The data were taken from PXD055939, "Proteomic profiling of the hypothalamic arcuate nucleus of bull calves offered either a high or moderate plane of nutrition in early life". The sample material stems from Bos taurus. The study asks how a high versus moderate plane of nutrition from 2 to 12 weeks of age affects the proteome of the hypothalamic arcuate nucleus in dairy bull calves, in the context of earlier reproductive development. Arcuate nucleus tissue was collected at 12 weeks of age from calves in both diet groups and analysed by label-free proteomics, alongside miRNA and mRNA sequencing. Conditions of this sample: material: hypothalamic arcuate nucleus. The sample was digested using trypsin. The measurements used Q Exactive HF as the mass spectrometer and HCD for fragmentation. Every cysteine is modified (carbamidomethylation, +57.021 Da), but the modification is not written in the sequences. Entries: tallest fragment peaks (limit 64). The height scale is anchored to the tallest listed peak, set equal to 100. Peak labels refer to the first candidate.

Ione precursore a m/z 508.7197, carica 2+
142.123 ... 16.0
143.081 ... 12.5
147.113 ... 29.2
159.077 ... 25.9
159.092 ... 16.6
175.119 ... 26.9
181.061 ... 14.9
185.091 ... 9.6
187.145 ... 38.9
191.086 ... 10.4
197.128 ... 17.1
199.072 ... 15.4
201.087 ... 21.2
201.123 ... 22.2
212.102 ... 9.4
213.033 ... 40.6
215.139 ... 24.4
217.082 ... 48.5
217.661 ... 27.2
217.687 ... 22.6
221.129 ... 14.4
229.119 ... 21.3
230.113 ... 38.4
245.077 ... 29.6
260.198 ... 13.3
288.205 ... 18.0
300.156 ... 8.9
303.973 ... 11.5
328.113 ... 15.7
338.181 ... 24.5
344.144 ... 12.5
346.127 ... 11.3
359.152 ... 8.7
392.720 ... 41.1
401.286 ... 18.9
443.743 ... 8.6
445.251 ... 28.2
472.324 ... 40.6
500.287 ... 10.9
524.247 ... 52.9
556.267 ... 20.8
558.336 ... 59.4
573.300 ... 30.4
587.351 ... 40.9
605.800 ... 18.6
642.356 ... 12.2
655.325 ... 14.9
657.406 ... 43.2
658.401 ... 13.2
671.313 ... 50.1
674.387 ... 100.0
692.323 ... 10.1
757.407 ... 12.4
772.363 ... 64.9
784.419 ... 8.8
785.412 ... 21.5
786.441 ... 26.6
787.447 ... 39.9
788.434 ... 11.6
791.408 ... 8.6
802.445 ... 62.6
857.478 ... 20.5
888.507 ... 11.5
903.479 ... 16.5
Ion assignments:
175.119,y1 +R
338.181,y2 +Y
524.247,y4 +GE
671.313,y5 +F
772.363,y6 +T
245.077,b2 +DE
346.127,b3 +T
328.113,b3-H2O
217.082,a2
ID: DETFGEYR (almost certain, 99%)
Modified residues: none
Molecular formula: C44H61N11O17
Mass error: +0.2 ppm
Share of listed intensity explained: 20%
Bond coverage: 5 of 7
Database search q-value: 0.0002
Species: Bos taurus
Observed mass: 1015.425 Da
Residues whose order the peaks leave open: D1-E2, G5-E6